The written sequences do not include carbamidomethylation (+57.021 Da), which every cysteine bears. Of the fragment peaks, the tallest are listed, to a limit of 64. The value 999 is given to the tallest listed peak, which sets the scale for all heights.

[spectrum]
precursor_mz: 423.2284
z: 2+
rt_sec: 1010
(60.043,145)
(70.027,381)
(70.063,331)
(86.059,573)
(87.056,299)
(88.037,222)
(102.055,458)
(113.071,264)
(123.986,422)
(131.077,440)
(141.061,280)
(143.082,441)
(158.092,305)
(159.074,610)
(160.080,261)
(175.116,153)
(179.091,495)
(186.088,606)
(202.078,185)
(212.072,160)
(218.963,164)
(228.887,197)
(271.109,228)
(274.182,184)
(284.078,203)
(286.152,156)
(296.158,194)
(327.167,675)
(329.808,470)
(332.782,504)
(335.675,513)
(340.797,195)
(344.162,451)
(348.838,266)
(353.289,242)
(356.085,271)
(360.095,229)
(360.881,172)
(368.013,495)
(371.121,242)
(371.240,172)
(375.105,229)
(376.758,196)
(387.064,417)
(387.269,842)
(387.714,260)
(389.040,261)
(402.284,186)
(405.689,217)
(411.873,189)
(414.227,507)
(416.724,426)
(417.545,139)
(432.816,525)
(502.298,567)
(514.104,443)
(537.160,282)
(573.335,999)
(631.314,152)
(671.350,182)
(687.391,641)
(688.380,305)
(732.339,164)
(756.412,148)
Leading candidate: ASNADLVR (99%)
PTMs: none
Formula: C34H60N12O13
Monoisotopic mass: 844.4403 Da
Precursor mass error: +2.3 ppm
Matched intensity: 31%
Bond coverage: 7 of 7
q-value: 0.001
Source protein: ABC transporter substrate-binding protein (oppA, I3R270)
Residues: 298-305
Measured neutral mass: 844.442 Da
Stretches of unproven order: none
Matched peaks:
* 60.043 = imm. S
* 87.056 = imm. N
* 158.092 = y1-NH3
* 159.074 = b2
* 175.116 = y1
* 274.182 = y2
* 335.675 = y6-NH3²⁺
* 344.162 = b4
* 387.269 = y3
* 387.714 = y7²⁺
* 414.227 = parent-H2O²⁺
* 502.298 = y4
* 573.335 = y5
* 687.391 = y6
* 756.412 = y7-H2O

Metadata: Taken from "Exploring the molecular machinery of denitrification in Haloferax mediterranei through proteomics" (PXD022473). The sample comes from Haloferax mediterranei ATCC 33500. Conditions of this sample: strain: R-4 (ATCC 33500); material: membrane fraction (detergent micelles); genotype: wild type; treatment: anaerobic with 50 mM nitrate (denitrifying); time: 6 days anaerobic incubation; medium: 20% salt water with 0.5% yeast extract; extract: Triton X-100 solubilised membrane proteins; method: reversed-phase peptide LC, positive ESI QTOF, Auto MS/MS. Cleaved with trypsin. The method of fragmentation was CID.